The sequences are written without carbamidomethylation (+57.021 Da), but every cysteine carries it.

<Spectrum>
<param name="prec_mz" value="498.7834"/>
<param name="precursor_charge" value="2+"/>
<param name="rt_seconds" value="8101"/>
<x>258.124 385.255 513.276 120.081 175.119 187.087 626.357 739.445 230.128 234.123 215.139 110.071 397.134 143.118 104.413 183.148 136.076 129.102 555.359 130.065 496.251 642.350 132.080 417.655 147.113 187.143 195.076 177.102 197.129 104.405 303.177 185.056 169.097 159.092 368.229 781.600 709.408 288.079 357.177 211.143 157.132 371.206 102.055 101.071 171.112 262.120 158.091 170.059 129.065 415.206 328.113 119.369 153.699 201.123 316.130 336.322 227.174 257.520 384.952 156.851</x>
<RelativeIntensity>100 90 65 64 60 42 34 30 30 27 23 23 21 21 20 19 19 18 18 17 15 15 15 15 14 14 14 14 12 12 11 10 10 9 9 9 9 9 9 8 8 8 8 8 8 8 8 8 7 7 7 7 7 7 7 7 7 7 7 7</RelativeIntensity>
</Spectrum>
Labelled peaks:
| m/z | ion |
|---|---|
| 175.119 | y1 +R |
| 513.276 | y5 |
| 626.357 | y6 +L |
| 739.445 | y7 +I |
| 258.124 | b2 +AW |
| 371.206 | b3 +I |
| 158.091 | y1-NH3 |
| 496.251 | y5-NH3 |
| 230.128 | a2 |
| 159.092 | imm(W) |
ID: AWILPPGSR
Estimated confidence: 95%
Modified residues: none
Error: -3.0 ppm
Backbone bonds with an ion: 4 of 8
Species: Bordetella bronchiseptica
Neutral mass: 995.552 Da

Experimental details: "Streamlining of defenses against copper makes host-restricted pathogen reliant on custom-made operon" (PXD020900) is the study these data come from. Organism: Bordetella bronchiseptica. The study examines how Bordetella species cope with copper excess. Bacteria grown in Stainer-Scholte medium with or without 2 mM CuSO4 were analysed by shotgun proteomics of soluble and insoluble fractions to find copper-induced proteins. Sample conditions: material: cells; medium: Stainer-Scholte medium. The protease here was trypsin. Acquisition instrument: Q Exactive.